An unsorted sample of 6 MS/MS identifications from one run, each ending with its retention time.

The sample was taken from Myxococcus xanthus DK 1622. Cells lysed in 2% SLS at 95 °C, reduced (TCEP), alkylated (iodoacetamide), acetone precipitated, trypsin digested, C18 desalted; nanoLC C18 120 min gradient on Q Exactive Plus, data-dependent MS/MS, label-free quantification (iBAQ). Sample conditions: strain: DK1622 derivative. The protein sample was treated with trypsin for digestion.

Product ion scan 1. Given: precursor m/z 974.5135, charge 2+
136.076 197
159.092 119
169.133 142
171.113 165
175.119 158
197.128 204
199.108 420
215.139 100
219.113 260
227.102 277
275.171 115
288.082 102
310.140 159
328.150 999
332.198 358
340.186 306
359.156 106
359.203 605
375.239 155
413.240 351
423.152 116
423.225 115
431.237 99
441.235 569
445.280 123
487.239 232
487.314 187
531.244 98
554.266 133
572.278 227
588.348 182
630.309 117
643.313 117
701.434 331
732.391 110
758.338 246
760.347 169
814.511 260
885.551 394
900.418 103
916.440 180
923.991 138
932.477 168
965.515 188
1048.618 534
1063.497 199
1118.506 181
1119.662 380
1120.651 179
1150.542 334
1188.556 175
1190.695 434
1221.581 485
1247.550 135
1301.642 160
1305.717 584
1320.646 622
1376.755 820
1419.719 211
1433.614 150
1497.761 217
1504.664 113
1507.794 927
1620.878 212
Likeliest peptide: TPEIMADAAYAILTKPSR
Certainty: 99%
Ion assignments: immonium Y = 136.076 | a(2) = 171.113 | y(1) = 175.119 | internal LT-H2O = 197.128 | b(2) = 199.108 | internal LT = 215.139 | internal PE = 227.102 | b(3)-H2O = 310.140 | b(3) = 328.150 | internal PEI = 340.186 | y(3) = 359.203 | a(4) = 413.240 | b(4)-H2O = 423.225 | b(4) = 441.235 | b(5)-H2O = 554.266 | b(5) = 572.278 | y(5) = 588.348 | b(6) = 643.313 | y(6) = 701.434 | b(7) = 758.338 | y(7) = 814.511 | y(8) = 885.551 | b(9) = 900.418 | y(17)^2 = 923.991 | precursor-H2O^2 = 965.515 | y(9) = 1048.618 | y(10) = 1119.662 | y(11) = 1190.695 | y(12) = 1305.717 | y(13) = 1376.755 | y(14) = 1507.794 | y(15) = 1620.878
Likely co-fragmented peptide: TATEQVVASMAEIEDVTR, charge 2, m/z 975.47; its peaks: b(5) = 531.244 | b(6) = 630.309 | y(6) = 732.391 | y(10) = 1150.542 | y(11) = 1221.581 | y(12) = 1320.646 | y(13) = 1419.719
RT (min): 83.6

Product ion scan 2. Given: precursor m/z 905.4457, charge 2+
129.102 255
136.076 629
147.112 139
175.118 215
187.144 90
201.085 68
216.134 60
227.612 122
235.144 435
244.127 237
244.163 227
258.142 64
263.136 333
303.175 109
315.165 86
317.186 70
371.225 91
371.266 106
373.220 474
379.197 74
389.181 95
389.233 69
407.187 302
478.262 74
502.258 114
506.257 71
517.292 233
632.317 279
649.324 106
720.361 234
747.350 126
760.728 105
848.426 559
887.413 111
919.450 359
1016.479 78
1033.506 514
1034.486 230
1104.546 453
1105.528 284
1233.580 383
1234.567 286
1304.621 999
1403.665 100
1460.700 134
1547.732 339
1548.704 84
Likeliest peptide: YVSGVAEANAGAAFEPTR
Certainty: 99%
Ion assignments: immonium Y = 136.076 | y(1) = 175.118 | internal AE = 201.085 | a(2) = 235.144 | internal VSG = 244.127 | b(2) = 263.136 | internal SGVA = 315.165 | y(3) = 373.220 | a(4) = 379.197 | b(4)-H2O = 389.181 | b(4) = 407.187 | a(5) = 478.262 | y(4) = 502.258 | b(5) = 506.257 | y(5) = 649.324 | y(6) = 720.361 | y(8) = 848.426 | y(9) = 919.450 | y(10)-NH3 = 1016.479 | y(10) = 1033.506 | y(11) = 1104.546 | y(12) = 1233.580 | y(13) = 1304.621 | y(14) = 1403.665 | y(15) = 1460.700 | y(16) = 1547.732
RT (min): 48.3

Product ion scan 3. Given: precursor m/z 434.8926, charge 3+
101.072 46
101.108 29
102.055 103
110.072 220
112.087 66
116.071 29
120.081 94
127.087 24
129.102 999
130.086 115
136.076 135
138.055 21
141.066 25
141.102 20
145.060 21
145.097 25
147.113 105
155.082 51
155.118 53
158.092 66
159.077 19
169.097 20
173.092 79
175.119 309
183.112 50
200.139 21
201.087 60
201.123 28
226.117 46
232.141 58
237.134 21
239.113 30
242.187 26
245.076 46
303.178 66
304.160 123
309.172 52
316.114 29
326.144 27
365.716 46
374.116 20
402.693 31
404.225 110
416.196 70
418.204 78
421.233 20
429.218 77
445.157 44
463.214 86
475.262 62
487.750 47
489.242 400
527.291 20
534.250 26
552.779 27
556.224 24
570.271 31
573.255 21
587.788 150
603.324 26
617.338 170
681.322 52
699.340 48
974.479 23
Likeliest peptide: KAEDELKANER
Certainty: 99%
Ion assignments: a(1) = 101.108 | immonium E = 102.055 | immonium R-NH3 = 112.087 | y(1)-NH3 = 158.092 | y(1) = 175.119 | b(2)-NH3 = 183.112 | b(2) = 200.139 | y(2) = 304.160 | y(5)^2 = 309.172 | internal AED = 316.114 | y(6)^2 = 365.716 | internal EDE = 374.116 | y(3) = 418.204 | y(7)-H2O^2 = 421.233 | precursor-NH3^3 = 429.218 | internal AEDE = 445.157 | y(8)^2 = 487.750 | y(4) = 489.242 | b(5)-NH3 = 556.224 | b(5) = 573.255 | y(10)^2 = 587.788 | y(5) = 617.338 | y(8) = 974.479
RT (min): 7.4

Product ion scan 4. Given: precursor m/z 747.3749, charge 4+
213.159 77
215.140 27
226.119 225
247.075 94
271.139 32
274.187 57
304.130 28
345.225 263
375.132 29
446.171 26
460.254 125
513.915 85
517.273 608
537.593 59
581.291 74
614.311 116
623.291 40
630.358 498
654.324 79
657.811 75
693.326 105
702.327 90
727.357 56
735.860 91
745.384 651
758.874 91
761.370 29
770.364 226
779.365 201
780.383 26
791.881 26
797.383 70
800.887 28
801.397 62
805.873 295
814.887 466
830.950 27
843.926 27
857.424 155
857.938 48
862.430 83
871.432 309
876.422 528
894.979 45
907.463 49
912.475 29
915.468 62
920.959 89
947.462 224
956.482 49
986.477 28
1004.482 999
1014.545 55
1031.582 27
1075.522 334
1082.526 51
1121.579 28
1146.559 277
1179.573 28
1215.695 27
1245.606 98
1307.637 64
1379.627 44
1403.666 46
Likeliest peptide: GPAPSFVAGHSLGEYSALVAAGAMDLGDAVR
Certainty: 99%
Ion assignments: internal LV = 213.159 | b(3) = 226.119 | internal MD = 247.075 | internal AAGA = 271.139 | y(2) = 274.187 | y(3) = 345.225 | internal GAMD = 375.132 | y(4) = 460.254 | y(5) = 517.273 | y(13)-H2O^2 = 614.311 | y(6) = 630.358 | b(14)^2 = 654.324 | b(15)^2 = 735.860 | y(7) = 745.384 | b(16)-H2O^2 = 770.364 | b(16)^2 = 779.365 | b(17)^2 = 814.887 | b(18)-H2O^2 = 862.430 | b(18)^2 = 871.432 | y(8) = 876.422 | b(19)^2 = 920.959 | y(9) = 947.462 | b(20)^2 = 956.482 | y(10)-H2O = 986.477 | y(10) = 1004.482 | y(11) = 1075.522 | b(12) = 1121.579 | y(12) = 1146.559 | b(14) = 1307.637
RT (min): 107.1

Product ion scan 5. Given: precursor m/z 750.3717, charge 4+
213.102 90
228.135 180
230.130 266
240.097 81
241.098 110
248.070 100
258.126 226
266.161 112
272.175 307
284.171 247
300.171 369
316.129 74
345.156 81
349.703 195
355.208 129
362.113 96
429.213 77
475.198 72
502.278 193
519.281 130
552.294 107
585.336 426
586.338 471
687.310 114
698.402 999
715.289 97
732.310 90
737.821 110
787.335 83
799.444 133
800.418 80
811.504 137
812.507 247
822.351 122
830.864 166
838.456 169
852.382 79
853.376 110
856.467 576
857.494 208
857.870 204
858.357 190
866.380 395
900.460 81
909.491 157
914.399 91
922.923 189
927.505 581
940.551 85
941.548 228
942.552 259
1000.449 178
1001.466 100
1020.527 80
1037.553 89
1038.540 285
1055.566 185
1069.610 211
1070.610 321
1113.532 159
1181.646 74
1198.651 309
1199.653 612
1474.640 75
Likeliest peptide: WASC[Carbamidomethyl]NIFSTQDHAAAALVQAGTPVFAHK
Certainty: 99%
Ion assignments: internal NI = 228.135 | a(2) = 230.130 | internal SC[Carbamidomethyl] = 248.070 | b(2) = 258.126 | y(2)-H2O = 266.161 | y(2) = 284.171 | b(3) = 345.156 | y(6)^2 = 349.703 | y(3) = 355.208 | internal SC[Carbamidomethyl]N = 362.113 | internal SC[Carbamidomethyl]NI = 475.198 | y(4) = 502.278 | y(10)-H2O^2 = 519.281 | internal PVFAH = 552.294 | y(6) = 698.402 | b(6)-NH3 = 715.289 | b(6) = 732.310 | y(7) = 799.444 | b(15)-NH3^2 = 822.351 | b(15)^2 = 830.864 | y(8)-H2O = 838.456 | y(8) = 856.467 | b(16)-NH3^2 = 857.870 | b(16)^2 = 866.380 | y(9)-H2O = 909.491 | b(17)-NH3^2 = 914.399 | b(17)^2 = 922.923 | y(9) = 927.505 | y(10)-H2O = 1037.553 | y(10)-NH3 = 1038.540 | y(10) = 1055.566
Likely co-fragmented peptide: IWEQEILPALER, charge 2, m/z 748.91; its peaks: b(2) = 300.171 | b(3) = 429.213 | y(5) = 585.336 | y(7) = 811.504 | y(8) = 940.551
RT (min): 83.3

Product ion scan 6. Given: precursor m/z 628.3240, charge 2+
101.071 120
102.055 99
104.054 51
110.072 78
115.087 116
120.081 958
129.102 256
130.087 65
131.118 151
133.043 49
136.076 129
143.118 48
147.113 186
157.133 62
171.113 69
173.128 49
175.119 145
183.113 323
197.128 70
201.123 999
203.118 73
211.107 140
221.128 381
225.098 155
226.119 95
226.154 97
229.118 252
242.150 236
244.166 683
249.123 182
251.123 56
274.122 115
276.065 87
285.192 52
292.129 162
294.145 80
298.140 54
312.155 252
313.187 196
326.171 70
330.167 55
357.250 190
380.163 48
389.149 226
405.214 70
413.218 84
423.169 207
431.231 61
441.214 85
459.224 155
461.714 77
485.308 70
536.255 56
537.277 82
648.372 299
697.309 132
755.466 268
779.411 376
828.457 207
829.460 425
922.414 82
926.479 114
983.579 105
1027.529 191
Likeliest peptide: EVTFMYQLPK
Certainty: 99%
Ion assignments: immonium Q = 101.071 | a(1) = 102.055 | immonium M = 104.054 | immonium F = 120.081 | y(1)-H2O = 129.102 | y(1)-NH3 = 130.087 | immonium Y = 136.076 | y(1) = 147.113 | a(2) = 201.123 | b(2)-H2O = 211.107 | internal TF-CO = 221.128 | y(2)-H2O = 226.154 | b(2) = 229.118 | internal QL = 242.150 | y(2) = 244.166 | internal TF = 249.123 | internal YQ = 292.129 | b(3)-H2O = 312.155 | b(3) = 330.167 | y(3) = 357.250 | internal TFM = 380.163 | internal YQL = 405.214 | internal MYQ = 423.169 | b(4)-H2O = 459.224 | y(4) = 485.308 | internal MYQL = 536.255 | y(5) = 648.372 | y(6) = 779.411 | y(7) = 926.479 | y(8) = 1027.529
RT (min): 68.8